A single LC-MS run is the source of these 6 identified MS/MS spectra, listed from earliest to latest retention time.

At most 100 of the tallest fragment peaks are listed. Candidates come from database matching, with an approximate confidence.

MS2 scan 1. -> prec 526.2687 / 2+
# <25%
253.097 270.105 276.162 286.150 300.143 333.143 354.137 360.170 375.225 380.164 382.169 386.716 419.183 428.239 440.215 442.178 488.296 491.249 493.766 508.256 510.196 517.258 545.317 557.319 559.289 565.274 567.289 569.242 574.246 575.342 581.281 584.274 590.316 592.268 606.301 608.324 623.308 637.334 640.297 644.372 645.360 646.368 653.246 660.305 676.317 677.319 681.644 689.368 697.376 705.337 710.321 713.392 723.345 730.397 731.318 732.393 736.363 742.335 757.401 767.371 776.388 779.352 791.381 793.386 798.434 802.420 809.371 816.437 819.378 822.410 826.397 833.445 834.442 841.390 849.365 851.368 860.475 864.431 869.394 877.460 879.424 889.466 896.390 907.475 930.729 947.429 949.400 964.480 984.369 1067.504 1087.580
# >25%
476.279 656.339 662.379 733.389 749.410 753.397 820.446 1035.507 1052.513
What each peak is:
| m/z | ion |
|---|---|
| 276.162 | y2+ |
| 333.143 | int(SSAS) |
| 375.225 | y3+ |
| 476.279 | y4+ |
| 517.258 | p-H2O++ |
| 557.319 | y5-H2O+ |
| 575.342 | y5+ |
| 644.372 | y6-H2O+ |
| 645.360 | y6-NH3+ |
| 662.379 | y6+ |
| 677.319 | b8+ |
| 732.393 | y7-NH3+ |
| 749.410 | y7+ |
| 776.388 | b9+ |
| 802.420 | y8-H2O+ |
| 820.446 | y8+ |
| 877.460 | b10+ |
| 889.466 | y9-H2O+ |
| 907.475 | y9+ |
Call: GSSASSVTVTR
Chance of being right: 99%

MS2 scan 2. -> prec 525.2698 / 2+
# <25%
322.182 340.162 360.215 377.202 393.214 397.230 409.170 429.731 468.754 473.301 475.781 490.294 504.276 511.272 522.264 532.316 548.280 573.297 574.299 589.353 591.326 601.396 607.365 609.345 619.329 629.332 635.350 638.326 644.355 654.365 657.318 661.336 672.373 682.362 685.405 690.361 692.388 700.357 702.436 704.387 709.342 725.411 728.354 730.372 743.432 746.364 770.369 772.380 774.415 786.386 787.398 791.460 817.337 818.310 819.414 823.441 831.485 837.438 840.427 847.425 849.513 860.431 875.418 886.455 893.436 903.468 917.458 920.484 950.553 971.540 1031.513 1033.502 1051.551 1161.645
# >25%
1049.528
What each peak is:
| m/z | ion |
|---|---|
| 322.182 | y2+ |
| 393.214 | y3+ |
| 522.264 | y4+ |
| 657.318 | b5+ |
| 661.336 | y5-NH3+ |
| 728.354 | b6+ |
| 774.415 | y6-NH3+ |
| 791.460 | y6+ |
| 847.425 | a7+ |
| 875.418 | b7+ |
| 903.468 | y7-NH3+ |
| 920.484 | y7+ |
| 1049.528 | p+ |
Call: EEIREAFR
Chance of being right: 85%
Probably mixed in: DVKDKNSVF (2+), giving b6+ 700.357, y6+ 709.342, b7+ 787.398, y7+ 837.438, b8+ 886.455

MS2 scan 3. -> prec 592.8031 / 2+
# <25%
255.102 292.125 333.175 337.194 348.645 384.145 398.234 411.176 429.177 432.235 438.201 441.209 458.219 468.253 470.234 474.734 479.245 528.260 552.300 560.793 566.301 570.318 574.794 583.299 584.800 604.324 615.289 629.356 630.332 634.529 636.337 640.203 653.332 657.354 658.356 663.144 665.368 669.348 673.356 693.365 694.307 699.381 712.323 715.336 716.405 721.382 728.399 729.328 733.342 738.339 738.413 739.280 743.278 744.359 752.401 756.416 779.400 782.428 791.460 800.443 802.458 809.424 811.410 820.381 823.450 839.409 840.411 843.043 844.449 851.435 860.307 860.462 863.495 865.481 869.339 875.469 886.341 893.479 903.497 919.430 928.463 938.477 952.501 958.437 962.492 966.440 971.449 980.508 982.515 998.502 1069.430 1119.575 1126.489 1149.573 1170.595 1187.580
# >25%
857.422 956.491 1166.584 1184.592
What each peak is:
| m/z | ion |
|---|---|
| 292.125 | y2+ |
| 411.176 | y3-H2O+ |
| 429.177 | y3+ |
| 438.201 | int(NSVH) |
| 470.234 | y8-NH3++ |
| 528.260 | y4+ |
| 552.300 | b5-H2O+ |
| 570.318 | b5+ |
| 615.289 | y5+ |
| 629.356 | a6+ |
| 657.354 | b6+ |
| 729.328 | y6+ |
| 738.413 | b7-H2O+ |
| 756.416 | b7+ |
| 839.409 | y7-H2O+ |
| 840.411 | y7-NH3+ |
| 857.422 | y7+ |
| 865.481 | a8+ |
| 875.469 | b8-H2O+ |
| 893.479 | b8+ |
| 938.477 | y8-H2O+ |
| 956.491 | y8+ |
| 962.492 | b9-H2O+ |
| 980.508 | b9+ |
| 1184.592 | p+ |
Call: EVVKNSVHSW
Chance of being right: 99%

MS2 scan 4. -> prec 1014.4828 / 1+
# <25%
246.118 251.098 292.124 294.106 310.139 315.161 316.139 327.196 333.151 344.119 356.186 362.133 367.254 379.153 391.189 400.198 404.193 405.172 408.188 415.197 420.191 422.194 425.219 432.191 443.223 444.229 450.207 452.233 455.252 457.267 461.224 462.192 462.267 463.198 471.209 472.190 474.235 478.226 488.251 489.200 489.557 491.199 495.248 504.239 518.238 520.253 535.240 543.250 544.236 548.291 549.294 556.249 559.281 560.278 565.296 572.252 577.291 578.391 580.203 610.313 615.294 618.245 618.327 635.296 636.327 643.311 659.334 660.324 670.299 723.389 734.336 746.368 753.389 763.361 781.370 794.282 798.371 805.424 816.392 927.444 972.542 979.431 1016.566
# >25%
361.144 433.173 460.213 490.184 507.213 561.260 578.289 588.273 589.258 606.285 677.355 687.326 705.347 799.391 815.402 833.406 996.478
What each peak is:
| m/z | ion |
|---|---|
| 251.098 | int(SY) |
| 292.124 | y2-H2O+ |
| 310.139 | y2+ |
| 327.196 | int(VVQ) |
| 379.153 | b3+ |
| 391.189 | y3-H2O+ |
| 432.191 | b4-H2O+ |
| 433.173 | b4-NH3+ |
| 489.200 | b5-H2O+ |
| 490.184 | b5-NH3+ |
| 507.213 | b5+ |
| 565.296 | y5+ |
| 578.289 | a6+ |
| 588.273 | b6-H2O+ |
| 589.258 | b6-NH3+ |
| 606.285 | b6+ |
| 636.327 | y6+ |
| 677.355 | a7+ |
| 687.326 | b7-H2O+ |
| 705.347 | b7+ |
| 799.391 | y7+ |
| 815.402 | b8-H2O+ |
| 816.392 | b8-NH3+ |
| 833.406 | b8+ |
| 996.478 | p-H2O+ |
Call: QSYAGVVQY
Chance of being right: 99%

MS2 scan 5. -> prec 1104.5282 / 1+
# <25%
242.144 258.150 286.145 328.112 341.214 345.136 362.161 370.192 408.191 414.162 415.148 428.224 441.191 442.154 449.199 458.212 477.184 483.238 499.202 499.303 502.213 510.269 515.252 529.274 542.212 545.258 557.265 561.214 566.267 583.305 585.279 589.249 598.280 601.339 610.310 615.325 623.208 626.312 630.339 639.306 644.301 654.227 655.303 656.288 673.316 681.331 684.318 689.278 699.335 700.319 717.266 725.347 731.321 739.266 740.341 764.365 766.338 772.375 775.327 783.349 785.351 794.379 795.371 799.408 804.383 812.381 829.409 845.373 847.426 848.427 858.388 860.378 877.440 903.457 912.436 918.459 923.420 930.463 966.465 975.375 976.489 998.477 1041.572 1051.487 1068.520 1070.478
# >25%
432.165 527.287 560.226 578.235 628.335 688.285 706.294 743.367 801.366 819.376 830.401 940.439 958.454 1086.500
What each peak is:
| m/z | ion |
|---|---|
| 242.144 | int(LQ) |
| 258.150 | a2+ |
| 286.145 | b2+ |
| 341.214 | int(VLQ) |
| 345.136 | int(QTD) |
| 362.161 | y3+ |
| 432.165 | int(QTDS) |
| 477.184 | y4+ |
| 499.303 | a4+ |
| 510.269 | b4-NH3+ |
| 527.287 | b4+ |
| 560.226 | y5-H2O+ |
| 561.214 | y5-NH3+ |
| 578.235 | y5+ |
| 610.310 | b5-H2O+ |
| 628.335 | b5+ |
| 688.285 | y6-H2O+ |
| 689.278 | y6-NH3+ |
| 706.294 | y6+ |
| 725.347 | b6-H2O+ |
| 743.367 | b6+ |
| 801.366 | y7-H2O+ |
| 812.381 | b7-H2O+ |
| 819.376 | y7+ |
| 830.401 | b7+ |
| 918.459 | y8+ |
| 930.463 | a8+ |
| 940.439 | b8-H2O+ |
| 958.454 | b8+ |
| 1086.500 | p-H2O+ |
Call: WVLQTDSQQ
Chance of being right: 99%

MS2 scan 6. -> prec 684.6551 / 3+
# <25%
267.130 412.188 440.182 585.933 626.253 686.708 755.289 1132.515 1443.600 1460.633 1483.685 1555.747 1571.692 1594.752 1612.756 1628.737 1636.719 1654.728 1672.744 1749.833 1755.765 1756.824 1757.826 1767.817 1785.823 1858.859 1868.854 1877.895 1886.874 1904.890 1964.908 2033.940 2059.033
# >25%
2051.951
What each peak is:
| m/z | ion |
|---|---|
| 267.130 | y2+ |
| 412.188 | a5+ |
| 440.182 | b5+ |
| 626.253 | b7+ |
| 755.289 | b8+ |
| 1443.600 | b14+ |
| 1555.747 | y13+ |
| 1571.692 | b15+ |
| 1594.752 | y14-H2O+ |
| 1612.756 | y14+ |
| 1654.728 | b16-H2O+ |
| 1672.744 | b16+ |
| 1749.833 | y15+ |
| 1757.826 | a17+ |
| 1767.817 | b17-H2O+ |
| 1785.823 | b17+ |
| 1858.859 | a18+ |
| 1868.854 | b18-H2O+ |
| 1877.895 | y17+ |
| 1886.874 | b18+ |
| 1964.908 | y18+ |
| 2051.951 | p+ |
Call: SSGAHGEEGSARMWKTLTF
Chance of being right: 99%

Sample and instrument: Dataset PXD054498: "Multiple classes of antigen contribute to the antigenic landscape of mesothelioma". The sample was taken from Homo sapiens. No protease was used to prepare these peptides. Acquisition was done on Bruker Daltonics timsTOF series.